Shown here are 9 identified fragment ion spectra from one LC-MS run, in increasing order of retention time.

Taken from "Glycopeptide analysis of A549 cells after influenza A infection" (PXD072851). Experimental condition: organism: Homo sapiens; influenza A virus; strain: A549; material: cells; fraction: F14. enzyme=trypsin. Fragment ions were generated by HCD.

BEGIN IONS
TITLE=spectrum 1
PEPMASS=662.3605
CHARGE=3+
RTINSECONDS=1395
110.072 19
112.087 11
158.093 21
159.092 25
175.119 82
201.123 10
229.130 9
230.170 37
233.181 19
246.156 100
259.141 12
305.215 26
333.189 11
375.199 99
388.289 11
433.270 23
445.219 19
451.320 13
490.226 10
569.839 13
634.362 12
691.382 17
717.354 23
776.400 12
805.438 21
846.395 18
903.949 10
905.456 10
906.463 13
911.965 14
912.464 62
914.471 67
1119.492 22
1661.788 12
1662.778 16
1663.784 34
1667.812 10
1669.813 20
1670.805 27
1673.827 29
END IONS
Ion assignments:
112.087,Imm-R-NH3
158.093,y1-NH3
175.119,y1
229.130,y2-NH3
246.156,y2
305.215,cleaved tag
375.199,y3
433.270,b1
490.226,y4
569.839,b5 2+
634.362,b6 2+
691.382,b7 2+
717.354,y6
776.400,y11 2+
805.438,b9 2+
846.395,y7
1119.492,y10
Proposed peptides: {"(tmtpro)-QK(tmtpro)GSEENLDEAR picked at isotope +1": 0.99}
Mods: a TMTpro tag on the N-terminus and a TMTpro tag on K2 | Protein: Alpha-adducin (ADD1, P35611) | Position in protein: 583-594 | Neutral mass: 1984.060 Da (M+1 peak)

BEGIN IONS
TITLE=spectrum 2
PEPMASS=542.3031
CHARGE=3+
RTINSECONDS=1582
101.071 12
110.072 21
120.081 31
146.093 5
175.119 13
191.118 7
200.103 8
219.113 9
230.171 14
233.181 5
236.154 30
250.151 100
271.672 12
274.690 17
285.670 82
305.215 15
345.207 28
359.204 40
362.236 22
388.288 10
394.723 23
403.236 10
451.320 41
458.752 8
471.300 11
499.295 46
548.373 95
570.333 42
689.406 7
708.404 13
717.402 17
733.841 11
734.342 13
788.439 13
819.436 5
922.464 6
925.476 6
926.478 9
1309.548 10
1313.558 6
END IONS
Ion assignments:
101.071,Imm-Q
110.072,Imm-H
120.081,Imm-F
191.118,int. AF-CO
200.103,int. AQ
219.113,int. AF
250.151,b2 2+
274.690,y2 2+
285.670,b3 2+
305.215,cleaved tag
359.204,b4 2+
362.236,b1
394.723,b5 2+
451.320,y1
458.752,b6 2+
471.300,a2
499.295,b2
548.373,y2
570.333,b3
689.406,a4
708.404,y3
717.402,b4
788.439,b5
819.436,y4-NH3
Proposed peptides: {"(tmtpro)-GHAFAQC(cam)PK(tmtpro) picked at isotope +1": 0.99}
Mods: a TMTpro tag on the N-terminus, carbamidomethylation on C7 and a TMTpro tag on K9 | Protein: Zinc finger CCHC domain-containing protein 3 (ZCCHC3, Q9NUD5) | Position in protein: 379-387 | Neutral mass: 1623.887 Da (M+1 peak)

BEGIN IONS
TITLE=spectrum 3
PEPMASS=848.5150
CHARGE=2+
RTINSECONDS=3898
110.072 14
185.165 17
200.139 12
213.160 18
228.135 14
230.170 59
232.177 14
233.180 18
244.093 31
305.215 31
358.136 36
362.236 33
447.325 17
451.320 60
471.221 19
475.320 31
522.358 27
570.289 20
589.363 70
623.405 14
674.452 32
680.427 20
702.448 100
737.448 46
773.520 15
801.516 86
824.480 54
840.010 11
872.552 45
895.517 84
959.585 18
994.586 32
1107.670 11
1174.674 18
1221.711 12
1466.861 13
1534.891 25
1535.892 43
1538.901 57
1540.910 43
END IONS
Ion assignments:
185.165,int. LV-CO
200.139,int. LN-CO
213.160,int. LV
228.135,int. LN
305.215,cleaved tag
362.236,b1
447.325,a2
451.320,y1
475.320,b2
522.358,y2
589.363,b3
623.405,y3
674.452,a4
680.427,y4
702.448,b4
737.448,y5
773.520,a5
801.516,b5
824.480,y6
840.010,parent-NH3 2+
872.552,b6
895.517,y7
959.585,b7
994.586,y8
1107.670,y9
1174.674,b10
1221.711,y10
Proposed peptides: {"(tmtpro)-GLNLVASGGTAK(tmtpro)": 0.99}
Mods: a TMTpro tag on the N-terminus and a TMTpro tag on K12 | Protein: Bifunctional purine biosynthesis protein ATIC (ATIC, P31939) | Position in protein: 28-39 | Neutral mass: 1695.015 Da

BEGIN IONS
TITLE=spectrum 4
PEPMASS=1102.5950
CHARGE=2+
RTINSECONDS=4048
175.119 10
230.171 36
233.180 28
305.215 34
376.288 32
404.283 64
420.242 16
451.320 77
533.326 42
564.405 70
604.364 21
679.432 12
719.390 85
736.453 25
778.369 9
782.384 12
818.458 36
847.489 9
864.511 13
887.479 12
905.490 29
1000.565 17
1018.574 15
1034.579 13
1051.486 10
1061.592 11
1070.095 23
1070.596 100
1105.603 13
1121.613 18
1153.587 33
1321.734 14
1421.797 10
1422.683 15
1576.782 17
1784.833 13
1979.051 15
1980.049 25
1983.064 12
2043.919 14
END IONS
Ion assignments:
305.215,cleaved tag
376.288,a1
404.283,b1
451.320,y1
533.326,b2
564.405,y2
604.364,b3
679.432,y3
719.390,b4
736.453,y4
818.458,b5
847.489,y5-NH3
864.511,y5
887.479,b6-H2O
905.490,b6
1000.565,b7-H2O
1018.574,b7
1034.579,y7-CH4SO
1070.095,parent-CH4SO 2+
1070.596,parent-CH4SO 2+ M+1
1105.603,b8
1121.613,y8-CH4SO
1321.734,y10-CH4SO
Proposed peptides: {"(tmtpro)-VEADVSLSSM(ox)QGDLK(tmtpro) picked at isotope +1": 0.99}
Mods: a TMTpro tag on the N-terminus, oxidation on M10 and a TMTpro tag on K15 | Protein: Protein AHNAK2 (AHNAK2, Q8IVF2) | Neutral mass: 2203.175 Da (M+1 peak)

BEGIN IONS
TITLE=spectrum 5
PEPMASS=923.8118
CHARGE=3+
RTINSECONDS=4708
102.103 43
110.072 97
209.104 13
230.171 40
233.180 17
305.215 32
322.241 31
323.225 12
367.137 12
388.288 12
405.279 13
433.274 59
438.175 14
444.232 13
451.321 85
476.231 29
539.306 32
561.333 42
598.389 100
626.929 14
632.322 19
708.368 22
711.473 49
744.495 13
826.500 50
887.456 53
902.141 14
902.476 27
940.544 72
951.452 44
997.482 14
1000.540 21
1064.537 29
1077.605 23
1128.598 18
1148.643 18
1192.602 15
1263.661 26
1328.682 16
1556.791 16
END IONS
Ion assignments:
110.072,Imm-H
209.104,int. AH
305.215,cleaved tag
367.137,int. HND
405.279,a1
433.274,b1
438.175,int. DAHN
451.321,y1
539.306,y6 2+
561.333,b2
598.389,y2
708.368,b3
711.473,y3
826.500,y4
887.456,b5-CH4SO
902.141,parent-CH4SO 3+
902.476,parent-CH4SO 3+ M+1
940.544,y5
951.452,b5
1000.540,b6-CH4SO
1064.537,b6
1077.605,y6
1128.598,b7-CH4SO
1148.643,y7
1192.602,b7
1263.661,y8
1328.682,b9-CH4SO
1556.791,b11-CH4SO
Proposed peptides: {"(tmtpro)-QQM(ox)QDIQAEIDAHNDIFK(tmtpro) picked at isotope +1": 0.99}
Mods: a TMTpro tag on the N-terminus, oxidation on M3 and a TMTpro tag on K18 | Protein: Utrophin (UTRN, P46939) | Position in protein: 2490-2507 | Neutral mass: 2768.414 Da (M+1 peak)

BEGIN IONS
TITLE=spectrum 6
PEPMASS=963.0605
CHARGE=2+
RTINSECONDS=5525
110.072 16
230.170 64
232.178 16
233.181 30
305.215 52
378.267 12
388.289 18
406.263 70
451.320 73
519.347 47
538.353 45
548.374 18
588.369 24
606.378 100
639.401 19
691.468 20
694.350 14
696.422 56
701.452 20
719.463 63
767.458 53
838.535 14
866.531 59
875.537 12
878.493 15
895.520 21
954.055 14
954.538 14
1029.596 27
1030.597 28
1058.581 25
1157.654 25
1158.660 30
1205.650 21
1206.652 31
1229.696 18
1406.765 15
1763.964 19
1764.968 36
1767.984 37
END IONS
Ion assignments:
305.215,cleaved tag
378.267,a1
406.263,b1
451.320,y1
519.347,b2
538.353,y2
588.369,b3-H2O
606.378,b3
639.401,y3
691.468,a4
696.422,y4
701.452,b4-H2O
719.463,b4
767.458,y5
838.535,a5
866.531,b5
878.493,y6-NH3
895.520,y6
1029.596,b6
1030.597,b6 M+1
1058.581,y7
1157.654,b7
1158.660,b7 M+1
1205.650,y8
1206.652,y8 M+1
Proposed peptides: {"(tmtpro)-TLSIFYQAGTSK(tmtpro) picked at isotope +1": 0.99}
Mods: a TMTpro tag on the N-terminus and a TMTpro tag on K12 | Protein: Neurofibromin (NF1, P21359) | Position in protein: 1589-1600 | Neutral mass: 1924.106 Da (M+1 peak)

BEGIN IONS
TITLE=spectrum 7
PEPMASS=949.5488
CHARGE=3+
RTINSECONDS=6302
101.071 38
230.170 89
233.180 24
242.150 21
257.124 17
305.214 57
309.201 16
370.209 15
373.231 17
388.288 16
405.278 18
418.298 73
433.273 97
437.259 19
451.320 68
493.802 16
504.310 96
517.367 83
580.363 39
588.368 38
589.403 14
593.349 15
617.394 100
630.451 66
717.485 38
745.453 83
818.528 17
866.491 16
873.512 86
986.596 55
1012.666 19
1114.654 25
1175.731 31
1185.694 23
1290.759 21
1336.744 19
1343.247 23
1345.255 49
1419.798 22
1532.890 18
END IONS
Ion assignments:
101.071,Imm-Q
242.150,int. LQ
257.124,int. QQ
305.214,cleaved tag
370.209,int. LQQ
405.278,a1
433.273,b1
451.320,y1
504.310,b2
580.363,y2
588.368,y4 2+
589.403,a3
617.394,b3
745.453,b4
866.491,y9 2+
873.512,b5
986.596,b6
1012.666,y3
1114.654,b7
1175.731,y4
1185.694,b8
1290.759,y5
1419.798,y6
1532.890,y7
Proposed peptides: {"(tmtpro)-QALQQLQAQLEDYK(tmtpro)EK(tmtpro) picked at isotope +1": 0.99}
Mods: a TMTpro tag on the N-terminus, a TMTpro tag on K14 and a TMTpro tag on K16 | Protein: Cingulin (CGN, Q9P2M7) | Position in protein: 867-882 | Neutral mass: 2845.625 Da (M+1 peak)

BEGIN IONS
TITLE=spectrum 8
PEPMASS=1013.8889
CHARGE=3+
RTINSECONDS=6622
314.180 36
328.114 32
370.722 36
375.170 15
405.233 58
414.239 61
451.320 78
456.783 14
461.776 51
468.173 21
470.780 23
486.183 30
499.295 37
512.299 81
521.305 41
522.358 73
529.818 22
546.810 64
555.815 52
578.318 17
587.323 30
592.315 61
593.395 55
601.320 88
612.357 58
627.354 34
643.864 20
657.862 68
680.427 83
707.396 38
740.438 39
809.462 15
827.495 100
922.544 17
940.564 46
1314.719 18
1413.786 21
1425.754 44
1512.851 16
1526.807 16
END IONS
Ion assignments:
314.180,b3 2+
328.114,int. PDD
370.722,b4 2+
375.170,int. ITC(cam)
405.233,b5-H2O 2+
414.239,b5 2+
451.320,y1
461.776,b6-H2O 2+
470.780,b6 2+
486.183,int. PDDSA
499.295,b2
512.299,b7-H2O 2+
521.305,b7 2+
522.358,y2
592.315,b8-H2O 2+
593.395,y3
601.320,b8 2+
627.354,b3
657.862,b9 2+
680.427,y4
707.396,b10 2+
740.438,b4
809.462,b5-H2O
827.495,y5
922.544,b6-H2O
1314.719,b9
1413.786,b10
1425.754,y11
1512.851,b11
1526.807,y12
Proposed peptides: {"(tmtpro)-GHQLSITC(cam)LVVTPDDSAIFSAAK(tmtpro) picked at isotope +1": 0.99}
Mods: a TMTpro tag on the N-terminus, carbamidomethylation on C8 and a TMTpro tag on K23 | Protein: U3 small nucleolar RNA-interacting protein 2 (RRP9, O43818) | Position in protein: 144-166 | Neutral mass: 3038.645 Da (M+1 peak)

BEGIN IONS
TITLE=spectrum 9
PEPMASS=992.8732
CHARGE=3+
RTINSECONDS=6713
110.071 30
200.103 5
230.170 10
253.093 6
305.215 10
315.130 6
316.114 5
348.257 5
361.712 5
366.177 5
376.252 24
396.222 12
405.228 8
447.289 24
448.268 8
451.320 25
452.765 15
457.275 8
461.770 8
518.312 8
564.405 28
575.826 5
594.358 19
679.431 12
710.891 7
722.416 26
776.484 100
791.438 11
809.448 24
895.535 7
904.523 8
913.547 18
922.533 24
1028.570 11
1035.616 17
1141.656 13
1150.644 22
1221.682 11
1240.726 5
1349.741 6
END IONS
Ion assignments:
110.071,Imm-H
200.103,int. AQ
253.093,int. DH
305.215,cleaved tag
315.130,int. DAQ
316.114,int. ADE
348.257,a1
366.177,int. LDH
376.252,b1
447.289,b2
448.268,y5-H2O 2+
451.320,y1
457.275,y5 2+
564.405,y2
594.358,b3
679.431,y3
722.416,b4
776.484,y4
791.438,b5-H2O
809.448,b5
895.535,y5-H2O
904.523,b6-H2O
913.547,y5
922.533,b6
1028.570,y6
1035.616,b7
1141.656,y7
1150.644,b8
1221.682,b9
1240.726,y8
1349.741,b10
Proposed peptides: {"(tmtpro)-AAFQSLLDAQADEAVLDHPDLK(tmtpro) picked at isotope +1": 0.99}
Mods: a TMTpro tag on the N-terminus and a TMTpro tag on K22 | Protein: COMM domain-containing protein 3 (COMMD3, Q9UBI1) | Position in protein: 31-52 | Neutral mass: 2975.598 Da (M+1 peak)